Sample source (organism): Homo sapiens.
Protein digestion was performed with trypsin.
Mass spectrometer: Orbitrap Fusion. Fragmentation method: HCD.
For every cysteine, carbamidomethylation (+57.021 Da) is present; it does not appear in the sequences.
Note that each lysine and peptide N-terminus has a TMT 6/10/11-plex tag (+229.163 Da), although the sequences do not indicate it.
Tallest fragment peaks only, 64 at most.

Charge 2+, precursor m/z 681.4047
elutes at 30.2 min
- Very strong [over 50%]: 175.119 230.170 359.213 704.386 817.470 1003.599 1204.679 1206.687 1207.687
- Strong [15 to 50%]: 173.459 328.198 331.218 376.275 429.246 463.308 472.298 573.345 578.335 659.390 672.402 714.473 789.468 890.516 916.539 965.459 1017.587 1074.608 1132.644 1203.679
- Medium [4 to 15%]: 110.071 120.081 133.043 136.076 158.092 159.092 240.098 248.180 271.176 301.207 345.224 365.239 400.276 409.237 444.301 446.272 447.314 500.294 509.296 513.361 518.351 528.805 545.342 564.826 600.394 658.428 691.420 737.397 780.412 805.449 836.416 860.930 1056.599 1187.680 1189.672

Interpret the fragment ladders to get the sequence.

For precursor m/z 681.4047 and charge 2+: neutral mass 1360.795 Da.

Series: y; read from: C-terminus; start: water plus a proton (19.018):
y1 175.119: +156.101 = R
y3 345.224: +170.105 = a gap that fits A + V, or G + L/I (order open)
y4 446.272: +101.048 = T
y5 545.342: +99.070 = V
y6 658.428: +113.086 = L/I
y7 789.468: +131.040 = M
y8 890.516: +101.048 = T
y9 1003.599: +113.083 = L/I
Gap between the last y ion and the whole peptide (MH+): 358.20 = E with the terminal +229.16

b ions, from the N-terminus, starting at a proton (1.007):
b1 359.213: +358.206 = E with the terminal +229.16
b2 472.298: +113.085 = L/I
b3 573.345: +101.047 = T
b4 704.386: +131.041 = M
b5 817.470: +113.084 = L/I
b6 916.539: +99.069 = V
b7 1017.587: +101.048 = T
b8 1074.608: +57.021 = G
The gap from the last b ion to the whole peptide (MH+, less water) is 269.18, which corresponds to a gap that fits L/I + R (order open)

The complement of y 175.119 lies 113.08 from b 1074.608: L/I

The matched peptide is ELTMIVTGIR, calculated mass 1360.795 Da. The steps do not tell L from I, so the letters chosen there are not shown by the ladders.

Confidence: 0.99
Labelled peaks:
- 158.092: y1-NH3
- 175.119: y1
- 230.170: intact tag
- 271.176: y2-NH3
- 328.198: y3-NH3
- 331.218: a1
- 345.224: y3
- 359.213: b1
- 429.246: y4-NH3
- 444.301: a2
- 446.272: y4
- 472.298: b2
- 545.342: y5
- 573.345: b3
- 658.428: y6
- 672.402: precursor-H2O^2+
- 704.386: b4
- 789.468: y7
- 817.470: b5
- 890.516: y8
- 916.539: b6
- 1003.599: y9
- 1017.587: b7
- 1056.599: b8-H2O
- 1074.608: b8